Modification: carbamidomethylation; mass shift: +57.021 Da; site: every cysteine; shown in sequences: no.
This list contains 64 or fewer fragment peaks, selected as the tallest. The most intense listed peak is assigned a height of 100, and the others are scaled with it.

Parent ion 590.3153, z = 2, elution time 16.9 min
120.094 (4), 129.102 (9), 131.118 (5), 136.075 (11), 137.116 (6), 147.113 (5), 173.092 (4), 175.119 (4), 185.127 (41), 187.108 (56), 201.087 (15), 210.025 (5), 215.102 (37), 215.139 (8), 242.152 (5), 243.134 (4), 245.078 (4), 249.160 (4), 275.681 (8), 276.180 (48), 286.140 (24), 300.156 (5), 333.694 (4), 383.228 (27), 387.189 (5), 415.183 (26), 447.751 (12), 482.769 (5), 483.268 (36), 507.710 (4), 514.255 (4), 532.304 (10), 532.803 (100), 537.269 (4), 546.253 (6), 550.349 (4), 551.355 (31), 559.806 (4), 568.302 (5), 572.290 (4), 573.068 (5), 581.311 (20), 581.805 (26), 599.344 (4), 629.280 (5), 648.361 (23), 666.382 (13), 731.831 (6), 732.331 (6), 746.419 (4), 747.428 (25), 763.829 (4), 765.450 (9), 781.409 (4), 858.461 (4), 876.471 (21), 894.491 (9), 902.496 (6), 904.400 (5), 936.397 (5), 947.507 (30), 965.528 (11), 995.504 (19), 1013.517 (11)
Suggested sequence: DVAEVDTVR[+10.0083]R[+10.0083]
How sure: 99%
Mods: a heavy SILAC label on R9 and a heavy SILAC label on R10
Molecular formula: C35[13C]12H82N8[15N]8O18
Monoisotopic mass: 1178.6158 Da
Precursor error: +0.2 ppm
Matched intensity: 62%
Bond coverage: 7 of 9
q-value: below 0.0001
Protein's organism: Homo sapiens
Order not fixed by the main ion series: T7-R9
What each peak is:
173.092,internal AE-CO
185.127,y1
187.108,a2
201.087,internal AE
215.102,b2
286.140,b3
300.156,internal VAE
333.694,y5^2
383.228,y6^2
387.189,a4
415.183,b4
447.751,y7^2
483.268,y8^2
514.255,b5
532.803,y9^2
551.355,y4
581.311,precursor-H2O^2
581.805,precursor-NH3^2
629.280,b6
666.382,y5
765.450,y6
894.491,y7
965.528,y8
995.504,b9

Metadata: Taxon: Homo sapiens. Experimental condition: strain: PC-3; material: cells; extract: streptavidin pull-down of APEX-biotinylated proteins; silac mix: light empty-vector APEX control and heavy APEX-G3BP1. Proteolysis: trypsin. Fragmentation: HCD; instrument: Orbitrap Fusion Lumos.